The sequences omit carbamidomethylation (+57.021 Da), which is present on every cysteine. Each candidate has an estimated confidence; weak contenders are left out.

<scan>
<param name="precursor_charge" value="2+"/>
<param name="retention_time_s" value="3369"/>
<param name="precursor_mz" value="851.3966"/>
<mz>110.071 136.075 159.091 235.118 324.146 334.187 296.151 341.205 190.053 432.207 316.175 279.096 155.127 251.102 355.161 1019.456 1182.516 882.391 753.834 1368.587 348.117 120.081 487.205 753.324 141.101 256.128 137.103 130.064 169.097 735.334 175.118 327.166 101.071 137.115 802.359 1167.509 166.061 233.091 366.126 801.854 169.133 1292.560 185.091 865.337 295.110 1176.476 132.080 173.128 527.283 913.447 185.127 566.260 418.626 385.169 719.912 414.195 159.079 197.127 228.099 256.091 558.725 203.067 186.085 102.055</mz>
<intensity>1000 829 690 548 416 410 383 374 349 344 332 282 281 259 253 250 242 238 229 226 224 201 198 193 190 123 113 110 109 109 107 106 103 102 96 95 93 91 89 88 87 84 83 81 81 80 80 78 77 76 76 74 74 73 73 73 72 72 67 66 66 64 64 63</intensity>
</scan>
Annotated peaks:
y_1+	155.127
y_2+	341.205
y_5+	735.334
y_6+	882.391
y_7+	1019.456
y_8+	1182.516
y_9+	1368.587
y_10++	753.324
y_11++	801.854
b_2+	197.127
b_3+	334.187
y_1-H2O+	137.115
b_3-H2O+	316.175
b_6-H2O+	802.359
a_2+	169.133
internal PH	235.118
internal HWY	487.205
H immonium	110.071
F immonium	120.081
Y immonium	136.075
W immonium	159.091
Likeliest peptide: VPHWYHFSCFWK[+8.0142]
Chance of being right: 0.99
Explained intensity: 54%; Backbone bonds with an ion: 9 of 11; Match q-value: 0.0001; Protein match: Poly [ADP-ribose] polymerase 1 (PARP1, P09874); Location: 48-59

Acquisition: Organism of origin: Homo sapiens. Conditions of this sample: strain: HEK293T; material: nuclear extract pull-down; extract: mononucleosome pull-down, in-gel digest; bait: H2AK119ub1 mononucleosome and unmodified H2A mononucleosome mixed. For digestion, trypsin was used. The measurements used Q Exactive as the mass spectrometer and HCD for fragmentation.